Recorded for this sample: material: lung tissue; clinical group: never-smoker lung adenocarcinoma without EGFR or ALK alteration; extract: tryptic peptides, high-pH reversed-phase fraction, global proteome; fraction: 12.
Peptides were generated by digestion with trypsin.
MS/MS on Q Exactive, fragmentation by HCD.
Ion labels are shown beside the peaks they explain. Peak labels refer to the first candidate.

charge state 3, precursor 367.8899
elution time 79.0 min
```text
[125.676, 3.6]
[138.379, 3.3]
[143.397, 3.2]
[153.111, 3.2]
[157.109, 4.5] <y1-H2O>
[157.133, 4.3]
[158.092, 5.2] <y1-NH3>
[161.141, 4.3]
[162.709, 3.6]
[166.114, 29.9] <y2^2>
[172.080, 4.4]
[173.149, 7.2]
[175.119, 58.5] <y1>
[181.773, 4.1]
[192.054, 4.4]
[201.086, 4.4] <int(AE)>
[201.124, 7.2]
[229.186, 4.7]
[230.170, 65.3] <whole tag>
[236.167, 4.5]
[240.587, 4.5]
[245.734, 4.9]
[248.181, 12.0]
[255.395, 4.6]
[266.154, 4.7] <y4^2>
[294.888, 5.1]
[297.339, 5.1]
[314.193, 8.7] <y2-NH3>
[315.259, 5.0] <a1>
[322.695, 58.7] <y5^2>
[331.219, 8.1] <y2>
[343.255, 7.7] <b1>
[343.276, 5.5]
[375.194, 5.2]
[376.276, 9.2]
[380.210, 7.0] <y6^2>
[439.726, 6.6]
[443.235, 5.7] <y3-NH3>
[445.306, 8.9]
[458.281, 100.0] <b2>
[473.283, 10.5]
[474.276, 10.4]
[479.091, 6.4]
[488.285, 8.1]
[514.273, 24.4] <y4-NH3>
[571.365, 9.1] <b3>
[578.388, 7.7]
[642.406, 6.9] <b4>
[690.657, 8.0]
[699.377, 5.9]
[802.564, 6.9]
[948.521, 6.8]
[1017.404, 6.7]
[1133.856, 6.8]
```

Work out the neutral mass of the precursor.
The m/z less the proton mass (1.00728), all multiplied by 3, is 1100.648 Da.

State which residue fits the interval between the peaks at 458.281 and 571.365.
For a gap of 113.084, the match is leucine or isoleucine (L/I), with residue mass 113.084.

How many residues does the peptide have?
Residue count: 7.

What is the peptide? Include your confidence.
[TMT6plex]-IDLAERR [confident, 99%]

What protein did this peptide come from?
Ras-related protein Rab-30 (RAB30, Q15771), residues 124 to 130.